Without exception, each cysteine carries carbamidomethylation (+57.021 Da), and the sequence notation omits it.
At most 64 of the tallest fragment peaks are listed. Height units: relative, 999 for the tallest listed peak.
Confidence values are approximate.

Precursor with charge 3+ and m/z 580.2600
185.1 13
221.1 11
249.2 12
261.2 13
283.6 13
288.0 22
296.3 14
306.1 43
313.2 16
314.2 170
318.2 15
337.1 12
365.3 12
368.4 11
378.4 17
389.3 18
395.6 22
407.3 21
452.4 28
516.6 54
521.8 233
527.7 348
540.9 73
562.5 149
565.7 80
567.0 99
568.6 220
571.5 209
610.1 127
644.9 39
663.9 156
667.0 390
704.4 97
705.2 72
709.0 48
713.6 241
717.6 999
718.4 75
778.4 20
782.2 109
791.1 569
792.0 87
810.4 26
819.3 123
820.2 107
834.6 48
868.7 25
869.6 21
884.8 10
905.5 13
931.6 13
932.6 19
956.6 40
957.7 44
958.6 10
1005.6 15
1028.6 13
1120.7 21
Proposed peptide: TGFTNADELSHHDER[Label:13C(6)15N(4)] [0.99]
Source protein: Amidohydrolase family protein (NWMN_2479, A0A0H3KJ04)
Organism: Staphylococcus aureus
Observed mass: 1737.758 Da
Peak identities:
314.2: y2
395.6: y6++
452.4: y7++
516.6: y8++
610.1: y10++
667.0: y11++
717.6: y12++
791.1: y13++
527.7: y13+++
819.3: y14++
306.1: b3
407.3: b4
713.6: b13++
521.8: y13-H2O+++
810.4: y14-H2O++
288.0: b3-H2O
704.4: b13-H2O++
565.7: y9-NH3++ or y9-H2O++
782.2: y13-H2O++ or y13-NH3++

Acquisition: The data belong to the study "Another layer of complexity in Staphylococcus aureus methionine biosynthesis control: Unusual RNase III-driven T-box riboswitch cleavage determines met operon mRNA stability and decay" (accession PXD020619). Derived from Staphylococcus aureus subsp. aureus str. Newman. Sample conditions: strain: Newman; material: cells; medium: chemically defined medium without methionine; treatment: methionine addition after methionine deprivation; dose: 10 mM methionine. Protease used: trypsin. Low-resolution MS/MS; allow 0.5 m/z on fragment masses.